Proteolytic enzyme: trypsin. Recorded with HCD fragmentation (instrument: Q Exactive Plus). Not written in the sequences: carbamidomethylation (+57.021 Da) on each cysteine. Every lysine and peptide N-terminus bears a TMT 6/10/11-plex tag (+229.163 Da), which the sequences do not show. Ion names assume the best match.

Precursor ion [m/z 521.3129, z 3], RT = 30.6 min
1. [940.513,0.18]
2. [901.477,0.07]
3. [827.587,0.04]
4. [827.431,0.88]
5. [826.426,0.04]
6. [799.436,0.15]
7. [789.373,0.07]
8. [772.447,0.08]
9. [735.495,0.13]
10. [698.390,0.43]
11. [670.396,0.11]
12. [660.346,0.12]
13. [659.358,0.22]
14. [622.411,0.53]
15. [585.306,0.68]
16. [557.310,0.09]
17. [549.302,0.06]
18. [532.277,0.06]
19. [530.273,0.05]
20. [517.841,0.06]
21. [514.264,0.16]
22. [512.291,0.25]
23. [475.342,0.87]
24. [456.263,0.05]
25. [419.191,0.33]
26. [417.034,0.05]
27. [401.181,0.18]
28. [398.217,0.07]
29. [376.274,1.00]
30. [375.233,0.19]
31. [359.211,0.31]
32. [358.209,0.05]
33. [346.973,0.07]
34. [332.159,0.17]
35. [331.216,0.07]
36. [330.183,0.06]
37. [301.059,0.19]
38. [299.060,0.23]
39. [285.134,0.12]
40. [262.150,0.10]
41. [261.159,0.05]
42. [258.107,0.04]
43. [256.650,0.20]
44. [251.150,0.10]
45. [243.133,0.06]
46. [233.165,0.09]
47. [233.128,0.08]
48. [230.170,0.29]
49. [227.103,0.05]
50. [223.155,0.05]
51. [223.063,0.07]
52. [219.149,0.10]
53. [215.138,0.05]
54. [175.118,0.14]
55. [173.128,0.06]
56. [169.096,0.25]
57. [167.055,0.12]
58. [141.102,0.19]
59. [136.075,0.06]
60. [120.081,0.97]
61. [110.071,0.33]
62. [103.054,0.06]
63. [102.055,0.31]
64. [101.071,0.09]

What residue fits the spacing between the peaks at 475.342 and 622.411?
Observed difference: 147.069. Matching residue: phenylalanine (F). Residue mass: 147.068.

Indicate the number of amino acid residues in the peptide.
9 residues in total.

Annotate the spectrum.
376.274 [y1], 475.342 [y2], 622.411 [y3], 735.495 [y4], 359.211 [b1], 456.263 [b2], 585.306 [b3], 698.390 [b4], 827.431 [b5], 940.513 [b6], 331.216 [a1], 557.310 [a3], 670.396 [a4], 799.436 [a5], 215.138 [internal EI-CO], 227.103 [internal PE], 233.165 [internal LF-CO], 243.133 [internal EI], 261.159 [internal LF], 102.055 [imm. E], 120.081 [imm. F], 230.170 [cleaved tag]

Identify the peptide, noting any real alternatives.
EPEIELFVK (99%)